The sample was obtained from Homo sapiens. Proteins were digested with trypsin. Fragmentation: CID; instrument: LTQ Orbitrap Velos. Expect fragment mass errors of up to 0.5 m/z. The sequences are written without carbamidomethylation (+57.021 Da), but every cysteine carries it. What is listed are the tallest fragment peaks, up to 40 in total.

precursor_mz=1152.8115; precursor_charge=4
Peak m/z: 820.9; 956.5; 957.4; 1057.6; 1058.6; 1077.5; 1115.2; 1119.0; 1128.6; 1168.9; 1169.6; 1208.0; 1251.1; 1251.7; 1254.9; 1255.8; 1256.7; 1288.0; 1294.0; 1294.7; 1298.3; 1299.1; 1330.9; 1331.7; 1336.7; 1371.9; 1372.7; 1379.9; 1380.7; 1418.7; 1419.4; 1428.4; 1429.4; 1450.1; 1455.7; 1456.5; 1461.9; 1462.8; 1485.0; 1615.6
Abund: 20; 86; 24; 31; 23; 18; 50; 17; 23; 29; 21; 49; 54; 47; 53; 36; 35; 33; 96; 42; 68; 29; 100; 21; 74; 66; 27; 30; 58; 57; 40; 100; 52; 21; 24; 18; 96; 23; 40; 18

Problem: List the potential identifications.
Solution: ILEDMQEEDYLNFILFSGDVSTWKEHLVQATPENLQEAR
Conf.: near certain
Close rivals: none in contention

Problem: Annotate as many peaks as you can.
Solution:
956.5 → y8
1057.6 → y9
1128.6 → y10
1119.0 → y19^2+
1168.9 → y20^2+
1254.9 → y22^2+
1298.3 → y23^2+
1371.9 → y24^2+
1428.4 → y25^2+
1485.0 → y26^2+
1615.6 → y28^2+
1077.5 → y28^3+
1115.2 → y29^3+
1169.6 → y30^3+
1208.0 → y31^3+
1336.7 → y34^3+
1418.7 → y36^3+
820.9 → b13^2+
1251.1 → y32^3+ or b32^3+
1294.0 → y33^3+ or b33^3+
957.4 → y8 iso1
1058.6 → y9 iso1

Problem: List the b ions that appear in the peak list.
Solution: b13.

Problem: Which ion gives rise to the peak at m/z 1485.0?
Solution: That peak, m/z 1485.0, is y26^2+: the last 26 residues (ILFSGDVSTWKEHLVQATPENLQEAR), charge 2+.

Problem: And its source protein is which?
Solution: Inter-alpha-trypsin inhibitor heavy chain H3 (ITIH3, Q06033), residues 310 to 348.

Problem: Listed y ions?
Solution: y8, y9, y10, y19, y20, y22, y23, y24, y25, y26, y28, y29, y30, y31, y34 and y36.